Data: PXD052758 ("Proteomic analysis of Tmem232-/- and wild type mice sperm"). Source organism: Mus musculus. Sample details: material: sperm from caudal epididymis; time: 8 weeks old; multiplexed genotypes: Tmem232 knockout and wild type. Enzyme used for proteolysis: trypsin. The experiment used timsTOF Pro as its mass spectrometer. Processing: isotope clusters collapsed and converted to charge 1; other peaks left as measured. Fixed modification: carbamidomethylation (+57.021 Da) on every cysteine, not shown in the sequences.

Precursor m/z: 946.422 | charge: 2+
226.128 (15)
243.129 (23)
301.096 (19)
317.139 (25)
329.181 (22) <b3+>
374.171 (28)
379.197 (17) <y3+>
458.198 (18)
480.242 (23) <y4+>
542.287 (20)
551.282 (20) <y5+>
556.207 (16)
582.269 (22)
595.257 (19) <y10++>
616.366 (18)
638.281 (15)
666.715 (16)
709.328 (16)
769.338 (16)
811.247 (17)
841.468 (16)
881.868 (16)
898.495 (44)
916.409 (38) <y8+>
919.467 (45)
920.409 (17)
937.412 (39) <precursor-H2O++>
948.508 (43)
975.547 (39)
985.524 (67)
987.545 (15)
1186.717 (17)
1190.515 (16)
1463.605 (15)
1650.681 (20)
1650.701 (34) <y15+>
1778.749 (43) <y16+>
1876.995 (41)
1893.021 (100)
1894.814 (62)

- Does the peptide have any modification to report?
  No, none to report.

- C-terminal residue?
  It is lysine (K).

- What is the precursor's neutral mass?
  From (m/z − 1.00728) × 2 we get 1890.829 Da.

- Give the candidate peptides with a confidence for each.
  {"LQSTGDTSWDSYATTMK": "high"}
Further peaks fit a co-eluting peptide: IEMEDCESGPQLQDLK, charge 2, m/z 946.42; its peaks: 374.171 [b3+], 616.366 [y5+], 841.468 [y7+], 898.495 [y8+], 985.524 [y9+]